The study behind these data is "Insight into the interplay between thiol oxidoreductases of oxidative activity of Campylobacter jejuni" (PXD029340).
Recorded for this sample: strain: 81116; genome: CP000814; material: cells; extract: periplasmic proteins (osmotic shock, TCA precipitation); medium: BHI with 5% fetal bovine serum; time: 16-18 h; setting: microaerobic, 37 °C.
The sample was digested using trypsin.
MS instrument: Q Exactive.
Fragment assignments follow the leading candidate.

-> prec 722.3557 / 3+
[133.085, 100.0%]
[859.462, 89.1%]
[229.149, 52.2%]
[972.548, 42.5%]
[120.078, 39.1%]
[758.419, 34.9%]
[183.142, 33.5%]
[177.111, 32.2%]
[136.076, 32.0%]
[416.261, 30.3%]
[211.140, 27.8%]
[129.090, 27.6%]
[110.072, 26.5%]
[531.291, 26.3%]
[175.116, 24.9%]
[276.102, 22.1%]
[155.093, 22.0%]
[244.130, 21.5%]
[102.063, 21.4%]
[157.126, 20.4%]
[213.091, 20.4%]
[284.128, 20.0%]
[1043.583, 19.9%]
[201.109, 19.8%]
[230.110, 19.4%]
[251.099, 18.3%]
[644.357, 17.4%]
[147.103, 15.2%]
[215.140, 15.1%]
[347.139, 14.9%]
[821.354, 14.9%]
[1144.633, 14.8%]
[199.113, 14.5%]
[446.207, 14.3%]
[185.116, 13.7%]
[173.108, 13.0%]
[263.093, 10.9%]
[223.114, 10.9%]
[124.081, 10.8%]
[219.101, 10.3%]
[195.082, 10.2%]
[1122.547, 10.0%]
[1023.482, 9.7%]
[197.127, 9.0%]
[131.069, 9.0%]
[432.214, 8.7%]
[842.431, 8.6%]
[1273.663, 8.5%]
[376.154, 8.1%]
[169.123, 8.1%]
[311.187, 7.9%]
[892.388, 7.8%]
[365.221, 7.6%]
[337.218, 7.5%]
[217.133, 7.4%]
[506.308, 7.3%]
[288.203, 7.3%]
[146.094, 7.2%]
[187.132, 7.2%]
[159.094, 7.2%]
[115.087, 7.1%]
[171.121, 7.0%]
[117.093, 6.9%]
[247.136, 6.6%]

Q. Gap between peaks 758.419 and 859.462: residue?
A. Between the peaks lies a gap of 101.043, matching threonine (T), for which the residue mass is 101.048.

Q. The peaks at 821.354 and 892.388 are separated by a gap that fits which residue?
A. The gap equals 71.034 and corresponds to alanine (A), which has a residue mass of 71.037.

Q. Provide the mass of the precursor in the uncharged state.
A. 2164.045 Da = 3 × (m/z − 1.00728).

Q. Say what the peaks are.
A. [(859.462, "y7"), (972.548, "y8"), (758.419, "y6"), (416.261, "y3"), (531.291, "y4"), (276.102, "b3"), (1043.583, "y9"), (347.139, "b4"), (821.354, "b8"), (1144.633, "y10"), (446.207, "b5"), (842.431, "y7-NH3"), (376.154, "internal M(ox)DI"), (892.388, "b9"), (288.203, "y2")]

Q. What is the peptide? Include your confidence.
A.
- GAM(ox)AVM(ox)DIAETAITNLDQIR | firm

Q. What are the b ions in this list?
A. b3, b4, b5, b8 and b9.

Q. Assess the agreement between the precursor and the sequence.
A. Using the theoretical m/z of 722.3574, one obtains an error of -2.4 ppm.

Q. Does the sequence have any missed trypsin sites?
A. None present.

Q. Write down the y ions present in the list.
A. y2, y3, y4, y6, y7, y8, y9 and y10.